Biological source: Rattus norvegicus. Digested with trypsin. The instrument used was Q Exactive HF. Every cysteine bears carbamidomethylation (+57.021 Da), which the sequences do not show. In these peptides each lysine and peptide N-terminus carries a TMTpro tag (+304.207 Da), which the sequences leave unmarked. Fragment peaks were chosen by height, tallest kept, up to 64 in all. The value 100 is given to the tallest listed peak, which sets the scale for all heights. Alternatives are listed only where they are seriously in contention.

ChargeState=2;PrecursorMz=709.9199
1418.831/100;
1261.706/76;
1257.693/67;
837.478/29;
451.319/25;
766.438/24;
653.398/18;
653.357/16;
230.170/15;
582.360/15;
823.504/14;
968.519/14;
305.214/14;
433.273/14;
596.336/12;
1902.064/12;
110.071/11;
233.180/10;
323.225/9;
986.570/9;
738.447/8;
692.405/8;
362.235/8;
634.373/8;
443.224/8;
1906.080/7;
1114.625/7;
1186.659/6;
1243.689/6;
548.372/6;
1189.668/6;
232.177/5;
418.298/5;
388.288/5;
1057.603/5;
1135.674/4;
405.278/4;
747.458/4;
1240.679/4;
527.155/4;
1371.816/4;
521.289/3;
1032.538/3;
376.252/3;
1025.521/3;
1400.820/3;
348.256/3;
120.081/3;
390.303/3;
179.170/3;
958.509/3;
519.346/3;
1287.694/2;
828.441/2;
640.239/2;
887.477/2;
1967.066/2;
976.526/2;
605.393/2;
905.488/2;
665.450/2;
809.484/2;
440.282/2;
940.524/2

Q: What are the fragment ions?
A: whole tag at 305.214, b1+ at 362.235, a2+ at 405.278, b2+ at 433.273, y1+ at 451.319, y2+ at 582.360, b3+ at 596.336, b4+ at 653.357, y3+ at 653.398, a5+ at 738.447, b5+ at 766.438, a6+ at 809.484, y5+ at 823.504, b6+ at 837.478, a7+ at 940.524, b7+ at 968.519, y6+ at 986.570, y7+ at 1057.603, p+ at 1418.831

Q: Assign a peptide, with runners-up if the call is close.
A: GAYGLAMK 0.99
Further peaks fit a co-eluting peptide: SELPSSAPGGGGV [z=2] - y6+ at 443.224, b2+ at 521.289, b3+ at 634.373, b6+ at 905.488, b7+ at 976.526